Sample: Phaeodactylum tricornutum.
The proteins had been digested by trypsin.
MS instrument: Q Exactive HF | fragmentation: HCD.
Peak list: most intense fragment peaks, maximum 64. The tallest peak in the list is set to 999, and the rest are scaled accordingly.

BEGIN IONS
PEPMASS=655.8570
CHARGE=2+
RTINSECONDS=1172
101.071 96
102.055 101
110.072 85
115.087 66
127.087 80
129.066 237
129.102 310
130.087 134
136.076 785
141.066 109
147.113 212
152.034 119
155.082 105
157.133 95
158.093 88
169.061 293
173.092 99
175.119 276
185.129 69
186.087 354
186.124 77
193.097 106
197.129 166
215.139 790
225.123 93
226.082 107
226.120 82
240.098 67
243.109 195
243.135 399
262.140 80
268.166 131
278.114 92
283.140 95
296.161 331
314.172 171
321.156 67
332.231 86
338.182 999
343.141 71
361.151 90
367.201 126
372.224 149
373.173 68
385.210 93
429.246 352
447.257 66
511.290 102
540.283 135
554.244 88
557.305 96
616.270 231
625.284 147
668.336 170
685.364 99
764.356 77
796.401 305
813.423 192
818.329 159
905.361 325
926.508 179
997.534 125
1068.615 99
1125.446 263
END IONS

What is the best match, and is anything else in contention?
ELAAIQQQGPQK
Confidence: confident

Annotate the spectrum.
m/z 215.139: a2
m/z 243.135: b2
m/z 429.246: y4
m/z 296.161: b3-H2O
m/z 129.102: y1-H2O
m/z 796.401: y7-NH3
m/z 147.113: y1
m/z 813.423: y7
m/z 926.508: y8
m/z 314.172: b3
m/z 668.336: y6-NH3
m/z 372.224: y3
m/z 540.283: y5-NH3
m/z 130.087: y1-NH3
m/z 367.201: b4-H2O
m/z 102.055: a1
m/z 685.364: y6
m/z 557.305: y5
m/z 101.071: immonium Q
m/z 283.140: int QGP
m/z 225.123: b2-H2O
m/z 385.210: b4

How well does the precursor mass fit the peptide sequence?
Compared with the calculated m/z (655.8568), the error amounts to +0.3 ppm.

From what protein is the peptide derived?
Uncharacterized protein (PTTT1_LOCUS51144, A0A8J9TED6), residues 12 to 23.

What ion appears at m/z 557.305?
m/z 557.305 is labelled y5, which refers to the last 5 residues (QGPQK), charge 1+.